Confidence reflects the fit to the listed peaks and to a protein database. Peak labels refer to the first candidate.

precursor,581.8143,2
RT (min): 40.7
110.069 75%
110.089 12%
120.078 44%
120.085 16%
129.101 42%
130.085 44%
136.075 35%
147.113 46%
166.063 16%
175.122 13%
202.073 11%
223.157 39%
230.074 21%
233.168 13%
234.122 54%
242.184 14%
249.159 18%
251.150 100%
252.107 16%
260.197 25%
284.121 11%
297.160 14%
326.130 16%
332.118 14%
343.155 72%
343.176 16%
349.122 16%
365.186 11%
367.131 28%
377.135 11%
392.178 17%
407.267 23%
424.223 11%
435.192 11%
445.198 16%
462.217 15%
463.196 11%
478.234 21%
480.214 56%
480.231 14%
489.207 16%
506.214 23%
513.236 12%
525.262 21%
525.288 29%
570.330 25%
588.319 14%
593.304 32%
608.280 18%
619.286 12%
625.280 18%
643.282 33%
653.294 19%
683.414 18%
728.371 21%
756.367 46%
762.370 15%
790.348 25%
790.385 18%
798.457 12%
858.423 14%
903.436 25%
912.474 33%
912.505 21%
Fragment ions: y1 +K (147.113), y2 +I (260.197), y3 +F (407.267), y4 +Y (570.330), y5 +L (683.414), y7 +ND (912.474), b2 +LH (251.150), b4 +ND (480.214), b5 +L (593.304), b5^2+ (297.160), b6 +Y (756.367), b7 +F (903.436), y1-H2O (129.101), y1-NH3 (130.085), y2-H2O (242.184), b4-H2O (462.217), b4-NH3 (463.196), a2 (223.157), a6 (728.371), internal-HN (252.107), internal-LYF (424.223), H immonium (110.069), F immonium (120.078), Y immonium (136.075)
Proposed peptides:
1. LHNDLYFIK [0.99]
PTMs: none | Formula: C56H83N13O14 | Monoisotopic mass: 1161.6182 Da | Mass error: -3.6 ppm | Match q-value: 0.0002 | From protein: Coiled-coil domain-containing protein 39 (Ccdc39, Q9D5Y1) | Protein positions: 508-516 | Species: Mus musculus | Precursor neutral mass: 1161.614 Da | Order not fixed by the main ion series: L1-H2, N3-D4

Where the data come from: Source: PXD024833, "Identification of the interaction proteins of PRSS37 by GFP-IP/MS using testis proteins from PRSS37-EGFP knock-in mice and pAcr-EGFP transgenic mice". Species of origin: Mus musculus. Recorded for this sample: material: testis; genotype: pAcr-EGFP transgenic; extract: anti-GFP immunoprecipitation. Proteins were subjected to digestion with trypsin. Instrument for these spectra: TripleTOF 5600.